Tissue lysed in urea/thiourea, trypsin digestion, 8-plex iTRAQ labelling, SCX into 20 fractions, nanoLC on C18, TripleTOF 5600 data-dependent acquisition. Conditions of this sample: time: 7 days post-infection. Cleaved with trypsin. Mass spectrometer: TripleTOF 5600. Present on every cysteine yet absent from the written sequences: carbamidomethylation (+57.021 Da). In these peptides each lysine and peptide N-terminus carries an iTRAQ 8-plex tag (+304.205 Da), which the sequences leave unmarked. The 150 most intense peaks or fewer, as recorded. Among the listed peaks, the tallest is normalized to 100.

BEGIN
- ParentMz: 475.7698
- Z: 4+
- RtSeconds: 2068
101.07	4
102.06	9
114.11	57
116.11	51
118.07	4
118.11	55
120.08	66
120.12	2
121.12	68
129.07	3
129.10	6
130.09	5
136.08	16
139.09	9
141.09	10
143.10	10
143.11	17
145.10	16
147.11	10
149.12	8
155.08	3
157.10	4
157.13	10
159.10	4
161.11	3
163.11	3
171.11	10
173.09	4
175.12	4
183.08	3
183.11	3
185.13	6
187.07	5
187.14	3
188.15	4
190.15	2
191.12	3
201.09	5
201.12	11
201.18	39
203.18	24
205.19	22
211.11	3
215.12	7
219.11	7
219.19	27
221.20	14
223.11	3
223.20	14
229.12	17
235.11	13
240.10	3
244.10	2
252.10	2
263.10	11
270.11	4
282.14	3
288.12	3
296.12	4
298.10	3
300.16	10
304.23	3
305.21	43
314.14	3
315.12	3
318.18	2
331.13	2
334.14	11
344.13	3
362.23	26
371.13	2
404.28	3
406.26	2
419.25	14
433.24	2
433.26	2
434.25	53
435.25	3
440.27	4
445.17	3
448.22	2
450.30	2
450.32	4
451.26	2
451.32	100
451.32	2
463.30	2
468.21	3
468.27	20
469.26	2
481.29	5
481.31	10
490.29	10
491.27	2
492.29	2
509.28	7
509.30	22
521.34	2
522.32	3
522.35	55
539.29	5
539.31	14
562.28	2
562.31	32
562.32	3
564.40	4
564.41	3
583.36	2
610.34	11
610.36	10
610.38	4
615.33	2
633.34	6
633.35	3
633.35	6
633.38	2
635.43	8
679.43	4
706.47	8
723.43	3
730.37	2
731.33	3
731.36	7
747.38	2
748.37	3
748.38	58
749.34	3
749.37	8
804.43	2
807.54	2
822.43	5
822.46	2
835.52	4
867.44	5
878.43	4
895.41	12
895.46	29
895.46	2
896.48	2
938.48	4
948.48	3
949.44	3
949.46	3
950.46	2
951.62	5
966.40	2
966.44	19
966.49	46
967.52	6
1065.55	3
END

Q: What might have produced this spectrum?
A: EQADFAVEALAK
P(correct): 0.99
Next best: none close

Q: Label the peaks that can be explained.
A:
102.06 → imm E
114.11 → reporter
116.11 → reporter
118.11 → reporter
120.12 → reporter
121.12 → reporter
282.14 → internal AVE-18
300.16 → internal AVE
305.21 → tag ion
318.18 → internal FAV
334.14 → internal ADF
406.26 → a1
434.25 → b1
451.32 → y1
522.35 → y2
562.32 → b2
615.33 → b3-18
633.35 → b3
635.43 → y3
706.47 → y4
730.37 → b4-18
731.36 → b4-17
748.38 → b4
835.52 → y5
867.44 → a5
878.43 → b5-17
895.46 → b5
938.48 → a6
948.48 → b6-18
949.46 → b6-17
950.46 → b6-17+i
966.49 → b6
1065.55 → b7

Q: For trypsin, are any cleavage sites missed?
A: It has none.

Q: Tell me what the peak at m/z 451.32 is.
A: At m/z 451.32: y1, corresponding to the last residue (K), charge 1+.

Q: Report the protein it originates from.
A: Myosin heavy chain 10 (MYH10, A0ABI7Z1Y0), residues 415 to 426 (not unique: other genes encoding it, 1).

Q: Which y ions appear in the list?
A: y1, y2, y3, y4 and y5.